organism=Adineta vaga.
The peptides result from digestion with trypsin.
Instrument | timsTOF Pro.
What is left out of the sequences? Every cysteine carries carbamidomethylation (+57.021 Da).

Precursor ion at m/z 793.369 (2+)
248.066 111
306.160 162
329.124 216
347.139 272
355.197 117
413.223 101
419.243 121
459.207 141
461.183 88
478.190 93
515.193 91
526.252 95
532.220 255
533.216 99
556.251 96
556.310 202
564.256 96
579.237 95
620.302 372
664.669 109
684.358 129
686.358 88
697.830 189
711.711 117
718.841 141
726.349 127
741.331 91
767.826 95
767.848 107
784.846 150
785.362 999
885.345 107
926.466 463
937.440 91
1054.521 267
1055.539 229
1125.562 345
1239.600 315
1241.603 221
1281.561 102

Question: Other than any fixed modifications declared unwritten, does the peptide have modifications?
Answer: Nope.

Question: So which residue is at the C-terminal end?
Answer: Arginine (R).

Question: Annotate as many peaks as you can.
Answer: 306.160 y2 | 419.243 y3 | 556.310 y4 | 684.358 y5 | 926.466 y7 | 1054.521 y8 | 1125.562 y9 | 1239.600 y10 | 620.302 y10^2 | 248.066 b2 | 347.139 b3 | 461.183 b4 | 532.220 b5 | 329.124 b3-H2O | 515.193 b5-NH3 | 885.345 b8-NH3 | 784.846 prec-NH3^2

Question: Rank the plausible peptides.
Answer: CSVNAQNQQHIMR (0.99)

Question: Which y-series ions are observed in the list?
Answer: y2, y3, y4, y5, y7, y8, y9 and y10.

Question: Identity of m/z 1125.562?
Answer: The ion y9 gives the peak at m/z 1125.562; it corresponds to the last 9 residues (AQNQQHIMR), charge 1+.

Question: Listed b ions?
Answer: b2, b3, b4 and b5.

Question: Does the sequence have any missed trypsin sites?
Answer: None.